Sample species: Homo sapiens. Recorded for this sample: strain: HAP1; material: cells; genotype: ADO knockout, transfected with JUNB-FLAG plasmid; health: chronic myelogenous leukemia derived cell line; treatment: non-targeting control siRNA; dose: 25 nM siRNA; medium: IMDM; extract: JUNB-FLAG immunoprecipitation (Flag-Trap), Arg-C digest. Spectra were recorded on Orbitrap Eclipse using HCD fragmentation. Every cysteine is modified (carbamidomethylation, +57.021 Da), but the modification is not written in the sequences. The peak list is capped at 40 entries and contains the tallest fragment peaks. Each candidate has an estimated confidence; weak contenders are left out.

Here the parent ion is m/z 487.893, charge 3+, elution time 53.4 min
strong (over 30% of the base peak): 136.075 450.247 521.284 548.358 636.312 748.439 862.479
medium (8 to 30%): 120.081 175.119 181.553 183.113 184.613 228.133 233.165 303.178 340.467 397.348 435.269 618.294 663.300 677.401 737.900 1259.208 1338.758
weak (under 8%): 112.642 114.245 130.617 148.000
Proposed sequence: LFGETDYDAFQR (0.99)
Molecular formula: C66H92N16O22
Theoretical neutral mass: 1460.6572 Da
Share of listed intensity explained: 49%
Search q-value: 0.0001
Source protein: Pre-mRNA-splicing factor 18 (PRPF18, Q99633)
Location: 97-108
Species: Homo sapiens
Neutral mass: 1460.657 Da
Order taken from the database: L1-D6
Ions assigned:
F immonium: 120.081
Y immonium: 136.075
y1: 175.119
a2: 233.165
y2: 303.178
y3: 450.247
y4: 521.284
y5-H2O: 618.294
y5: 636.312
b6: 663.300